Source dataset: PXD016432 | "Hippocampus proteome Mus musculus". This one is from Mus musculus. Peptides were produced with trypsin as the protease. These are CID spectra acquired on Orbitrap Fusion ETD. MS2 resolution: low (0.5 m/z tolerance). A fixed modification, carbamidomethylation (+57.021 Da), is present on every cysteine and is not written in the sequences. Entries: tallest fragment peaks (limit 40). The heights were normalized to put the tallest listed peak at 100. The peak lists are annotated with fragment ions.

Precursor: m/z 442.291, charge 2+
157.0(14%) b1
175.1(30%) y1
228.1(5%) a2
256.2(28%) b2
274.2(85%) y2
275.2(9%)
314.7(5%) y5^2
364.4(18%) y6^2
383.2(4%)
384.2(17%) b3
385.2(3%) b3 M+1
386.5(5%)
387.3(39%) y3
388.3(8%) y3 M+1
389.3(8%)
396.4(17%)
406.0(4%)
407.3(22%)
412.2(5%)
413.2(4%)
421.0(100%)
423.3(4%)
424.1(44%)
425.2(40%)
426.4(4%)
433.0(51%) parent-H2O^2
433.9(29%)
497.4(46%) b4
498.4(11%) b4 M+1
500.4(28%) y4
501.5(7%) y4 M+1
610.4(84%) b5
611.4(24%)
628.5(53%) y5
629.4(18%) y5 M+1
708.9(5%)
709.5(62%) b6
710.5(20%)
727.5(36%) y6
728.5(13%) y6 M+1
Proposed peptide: [Carbamyl]-LVQLLVR
P(correct): 0.90
Theoretical neutral mass: 882.5651 Da
Explained intensity: 66%
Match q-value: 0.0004
Protein match: Catenin beta-1 (Ctnnb1, Q02248)
Position in protein: 536-542
Measured neutral mass: 882.567 Da